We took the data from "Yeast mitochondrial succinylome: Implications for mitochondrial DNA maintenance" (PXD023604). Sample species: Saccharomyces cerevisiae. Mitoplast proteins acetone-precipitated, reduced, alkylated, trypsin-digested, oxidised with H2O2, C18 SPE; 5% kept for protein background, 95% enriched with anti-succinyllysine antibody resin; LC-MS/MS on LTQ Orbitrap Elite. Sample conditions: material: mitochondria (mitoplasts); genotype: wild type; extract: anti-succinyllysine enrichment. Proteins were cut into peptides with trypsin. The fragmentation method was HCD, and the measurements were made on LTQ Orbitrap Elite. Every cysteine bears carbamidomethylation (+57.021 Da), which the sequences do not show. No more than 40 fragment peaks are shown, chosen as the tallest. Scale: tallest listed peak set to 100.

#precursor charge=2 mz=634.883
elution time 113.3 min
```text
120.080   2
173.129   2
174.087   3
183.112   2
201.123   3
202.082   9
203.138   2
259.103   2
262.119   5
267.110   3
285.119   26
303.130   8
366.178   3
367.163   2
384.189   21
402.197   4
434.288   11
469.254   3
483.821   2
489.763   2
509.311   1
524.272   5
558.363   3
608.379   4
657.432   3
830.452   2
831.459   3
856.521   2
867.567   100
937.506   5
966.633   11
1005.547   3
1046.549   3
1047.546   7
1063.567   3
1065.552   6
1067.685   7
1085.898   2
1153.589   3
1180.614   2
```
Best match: NSTVPIVAQVLK
Chance of being right: 90%
Formula: C57H101N15O17; Calculated mass: 1267.7500 Da; Bond coverage: 5 of 11; Precursor neutral mass: 1267.751 Da
Fragment annotation: 173.129 is internal TV-CO, 174.087 is a2+, 183.112 is internal TV-H2O, 201.123 is internal TV, 202.082 is b2+, 285.119 is b3-H2O+, 303.130 is b3+, 384.189 is b4-H2O+, 402.197 is b4+, 434.288 is y8++, 483.821 is y9++, 509.311 is internal PIVAQ, 558.363 is y5+, 608.379 is internal PIVAQV, 657.432 is y6+, 867.567 is y8+, 966.633 is y9+, 1067.685 is y10+